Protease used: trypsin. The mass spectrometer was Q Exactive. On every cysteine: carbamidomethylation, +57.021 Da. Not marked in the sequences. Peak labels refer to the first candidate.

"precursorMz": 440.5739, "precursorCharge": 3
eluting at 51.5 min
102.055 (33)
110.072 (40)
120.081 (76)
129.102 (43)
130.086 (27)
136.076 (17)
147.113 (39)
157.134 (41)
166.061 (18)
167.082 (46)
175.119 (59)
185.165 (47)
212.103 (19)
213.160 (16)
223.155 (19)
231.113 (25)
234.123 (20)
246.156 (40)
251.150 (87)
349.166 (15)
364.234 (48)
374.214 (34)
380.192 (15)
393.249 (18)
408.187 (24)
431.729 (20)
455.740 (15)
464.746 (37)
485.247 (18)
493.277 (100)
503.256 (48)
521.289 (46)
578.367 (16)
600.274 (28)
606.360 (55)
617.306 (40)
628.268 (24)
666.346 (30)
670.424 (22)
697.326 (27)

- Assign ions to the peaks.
  175.12 -> y1, 246.16 -> y2, 374.21 -> y3, 503.26 -> y4, 617.31 -> y5, 251.15 -> b2, 364.23 -> b3, 493.28 -> b4, 606.36 -> b5, 485.25 -> y4-18, 600.27 -> y5-17, 697.33 -> y6-17, 349.17 -> y6-17(2+), 464.75 -> b8-18(2+), 223.16 -> a2, 578.37 -> a5, 212.10 -> internal PN, 380.19 -> internal HIE, 102.06 -> immonium E, 110.07 -> immonium H

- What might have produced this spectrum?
  IHIELPNEQAR - confident

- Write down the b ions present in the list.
  b2, b3, b4 and b5.